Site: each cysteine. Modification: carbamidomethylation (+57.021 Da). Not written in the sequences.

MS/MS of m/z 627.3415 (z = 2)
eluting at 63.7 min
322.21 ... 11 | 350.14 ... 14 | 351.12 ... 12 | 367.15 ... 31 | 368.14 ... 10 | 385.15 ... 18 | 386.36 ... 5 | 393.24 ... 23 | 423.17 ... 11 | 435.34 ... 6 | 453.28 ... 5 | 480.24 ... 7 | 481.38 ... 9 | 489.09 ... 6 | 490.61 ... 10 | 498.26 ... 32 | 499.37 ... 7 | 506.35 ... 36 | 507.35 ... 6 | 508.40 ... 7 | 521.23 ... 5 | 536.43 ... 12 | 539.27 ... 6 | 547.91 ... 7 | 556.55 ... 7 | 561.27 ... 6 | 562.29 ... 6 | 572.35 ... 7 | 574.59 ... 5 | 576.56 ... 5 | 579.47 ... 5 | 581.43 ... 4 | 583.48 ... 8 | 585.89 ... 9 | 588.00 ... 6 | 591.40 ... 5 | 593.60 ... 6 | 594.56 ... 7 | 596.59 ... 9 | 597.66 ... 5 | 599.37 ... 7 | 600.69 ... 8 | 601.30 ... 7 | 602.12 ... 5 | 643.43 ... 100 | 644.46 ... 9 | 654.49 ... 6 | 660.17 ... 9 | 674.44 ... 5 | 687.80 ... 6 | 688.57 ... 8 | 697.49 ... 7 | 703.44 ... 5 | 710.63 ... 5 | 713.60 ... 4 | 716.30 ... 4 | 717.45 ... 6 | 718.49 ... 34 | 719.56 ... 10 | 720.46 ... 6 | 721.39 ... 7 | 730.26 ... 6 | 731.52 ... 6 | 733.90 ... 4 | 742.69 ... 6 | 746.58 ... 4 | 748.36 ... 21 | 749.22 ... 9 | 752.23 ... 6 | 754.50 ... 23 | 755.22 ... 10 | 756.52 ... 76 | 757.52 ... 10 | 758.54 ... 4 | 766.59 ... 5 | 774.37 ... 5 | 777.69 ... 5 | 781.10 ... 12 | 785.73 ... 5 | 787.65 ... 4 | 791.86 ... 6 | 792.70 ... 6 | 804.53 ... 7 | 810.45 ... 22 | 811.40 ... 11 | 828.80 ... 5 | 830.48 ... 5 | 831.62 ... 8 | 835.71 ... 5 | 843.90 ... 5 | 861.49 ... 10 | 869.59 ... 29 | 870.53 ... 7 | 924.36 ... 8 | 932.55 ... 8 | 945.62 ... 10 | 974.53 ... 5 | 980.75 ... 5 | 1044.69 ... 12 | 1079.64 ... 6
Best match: [Formyl]-NNQLLHLAFR
Probability correct: 0.70
Close rivals: nothing close
Fragment matches: 322.21 = y2 +FR, 393.24 = y3 +A, 506.35 = y4 +L, 643.43 = y5 +H, 756.52 = y6 +L, 869.59 = y7 +L, 385.15 = b3 +[Formyl]-NNQ, 498.26 = b4 +L, 748.36 = b6 +LH, 861.49 = b7 +L, 932.55 = b8 +A, 1079.64 = b9 +F, 367.15 = b3-18, 480.24 = b4-18, 481.38 = b4-17, 507.35 = y4 13C, 644.46 = y5 13C, 749.22 = b6 13C, 757.52 = y6 13C, 870.53 = y7 13C

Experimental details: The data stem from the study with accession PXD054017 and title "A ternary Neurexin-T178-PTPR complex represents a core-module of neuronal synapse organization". Species in the dataset: Mus musculus and Rattus norvegicus. Conditions of this sample: material: brain membrane fraction; treatment: affinity purification with anti-GBRG2; method: Orbitrap Elite, CID top10. The peptides come from proteins digested with trypsin. Fragment m/z values are accurate only to about 0.5.